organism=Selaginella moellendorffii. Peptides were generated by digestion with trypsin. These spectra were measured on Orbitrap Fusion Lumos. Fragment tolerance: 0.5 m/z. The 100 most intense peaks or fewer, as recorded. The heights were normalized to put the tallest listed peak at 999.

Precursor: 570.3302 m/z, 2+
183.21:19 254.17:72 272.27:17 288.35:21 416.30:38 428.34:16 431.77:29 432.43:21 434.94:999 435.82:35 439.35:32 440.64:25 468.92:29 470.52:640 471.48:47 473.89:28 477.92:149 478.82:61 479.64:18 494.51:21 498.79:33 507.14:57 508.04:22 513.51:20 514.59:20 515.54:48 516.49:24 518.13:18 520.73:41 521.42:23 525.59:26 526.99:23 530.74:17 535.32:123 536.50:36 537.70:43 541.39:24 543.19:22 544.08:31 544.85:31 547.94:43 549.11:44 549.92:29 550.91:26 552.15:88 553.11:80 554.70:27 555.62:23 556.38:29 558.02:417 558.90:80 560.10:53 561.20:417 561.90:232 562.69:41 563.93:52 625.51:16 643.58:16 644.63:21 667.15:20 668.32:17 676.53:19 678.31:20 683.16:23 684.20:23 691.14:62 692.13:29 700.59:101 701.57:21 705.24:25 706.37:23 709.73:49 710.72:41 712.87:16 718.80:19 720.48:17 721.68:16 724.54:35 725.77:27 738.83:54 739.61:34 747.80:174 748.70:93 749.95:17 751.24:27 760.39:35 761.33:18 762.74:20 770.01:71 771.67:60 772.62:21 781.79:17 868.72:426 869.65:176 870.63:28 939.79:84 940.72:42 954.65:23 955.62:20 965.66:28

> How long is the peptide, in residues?
It has 11 residues.

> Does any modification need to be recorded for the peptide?
Modifications to report: none.

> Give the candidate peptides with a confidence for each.
1. VTAPAGQVQLR, 0.99

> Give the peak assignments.
- 288.35: y2
- 416.30: y3
- 515.54: y4
- 700.59: y6
- 771.67: y7
- 868.72: y8
- 434.94: y8++
- 939.79: y9
- 470.52: y9++
- 724.54: b8
- 965.66: b10
- 561.20: precursor-H2O++
- 701.57: y6 isotope
- 772.62: y7 isotope
- 869.65: y8 isotope
- 940.72: y9 isotope

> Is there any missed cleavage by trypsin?
Zero missed sites.

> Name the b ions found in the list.
b8 and b10.